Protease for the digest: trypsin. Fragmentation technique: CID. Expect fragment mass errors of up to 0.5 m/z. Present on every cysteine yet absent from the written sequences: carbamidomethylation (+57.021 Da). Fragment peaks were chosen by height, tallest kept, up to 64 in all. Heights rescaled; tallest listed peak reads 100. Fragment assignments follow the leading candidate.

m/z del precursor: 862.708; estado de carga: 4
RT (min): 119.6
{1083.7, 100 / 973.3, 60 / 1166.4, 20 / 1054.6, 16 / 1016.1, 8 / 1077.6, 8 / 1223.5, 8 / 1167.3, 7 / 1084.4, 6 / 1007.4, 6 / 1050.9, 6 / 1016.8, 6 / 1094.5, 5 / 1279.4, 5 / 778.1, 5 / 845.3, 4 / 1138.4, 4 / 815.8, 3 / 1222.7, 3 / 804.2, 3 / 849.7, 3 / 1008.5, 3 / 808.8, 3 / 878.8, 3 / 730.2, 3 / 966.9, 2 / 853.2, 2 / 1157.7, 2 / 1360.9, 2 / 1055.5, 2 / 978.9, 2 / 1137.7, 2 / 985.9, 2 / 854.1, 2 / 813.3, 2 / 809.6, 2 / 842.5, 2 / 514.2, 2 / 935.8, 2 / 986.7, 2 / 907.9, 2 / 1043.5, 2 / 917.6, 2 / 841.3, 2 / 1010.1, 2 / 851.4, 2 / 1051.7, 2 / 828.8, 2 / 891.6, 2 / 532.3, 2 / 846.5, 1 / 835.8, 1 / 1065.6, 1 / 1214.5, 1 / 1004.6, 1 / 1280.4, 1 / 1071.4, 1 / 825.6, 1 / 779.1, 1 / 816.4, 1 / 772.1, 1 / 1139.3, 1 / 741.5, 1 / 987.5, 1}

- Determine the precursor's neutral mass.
  The calculation (m/z − 1.00728) × 4 returns 3446.803 Da.

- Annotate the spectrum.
  y27³⁺	973.3
y17²⁺	978.9
y18²⁺	1007.4
y28³⁺	1016.1
y19²⁺	1050.9
y29³⁺	1054.6
y30-H2O³⁺ or y30-NH3³⁺	1077.6
y30³⁺	1083.7
y22²⁺	1166.4
y23²⁺	1222.7
y24²⁺	1279.4
y25²⁺	1360.9

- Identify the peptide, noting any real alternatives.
  SLSDEPVYILGSSSGSIVAMHVLKDYPEVVKK
Probability correct: 99%